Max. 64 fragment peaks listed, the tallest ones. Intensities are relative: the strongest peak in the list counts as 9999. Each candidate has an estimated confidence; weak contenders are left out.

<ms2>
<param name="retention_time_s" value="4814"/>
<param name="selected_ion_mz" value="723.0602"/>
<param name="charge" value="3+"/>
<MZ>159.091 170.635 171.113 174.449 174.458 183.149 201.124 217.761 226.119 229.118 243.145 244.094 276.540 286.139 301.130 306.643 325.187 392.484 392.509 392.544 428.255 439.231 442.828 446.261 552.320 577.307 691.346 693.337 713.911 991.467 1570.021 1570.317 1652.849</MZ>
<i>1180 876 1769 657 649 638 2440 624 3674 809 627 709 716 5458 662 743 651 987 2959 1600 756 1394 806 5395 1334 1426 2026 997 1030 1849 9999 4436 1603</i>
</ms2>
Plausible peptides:
#1 GLDIPQVNLIINWNMPTTK: 90%
Formula: C98H159N25O28S | Error: +3.7 ppm | Explained intensity: 36% | Bonds covered: 6 of 18 | Protein: RNA helicase (A0A5K4FB34) | Location: 383-401 | Taxon: Schistosoma mansoni | Neutral mass: 2166.159 Da | Order taken from the database: G1-L2, I4-I11, N12-W13, P16-K19
Fragment annotation: 286.139 = b3; 446.261 = y4; 691.346 = y6; 991.467 = y8; 171.113 = b2; 577.307 = y5; 439.231 = int. PQVN; 159.091 = W immonium; 428.255 = y4-H2O; 325.187 = int. PQV

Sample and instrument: The sample was taken from Schistosoma mansoni. Sample conditions: material: esophageal fragment; time: adult, 45 days after mouse infection. Digestion of the proteins employed trypsin.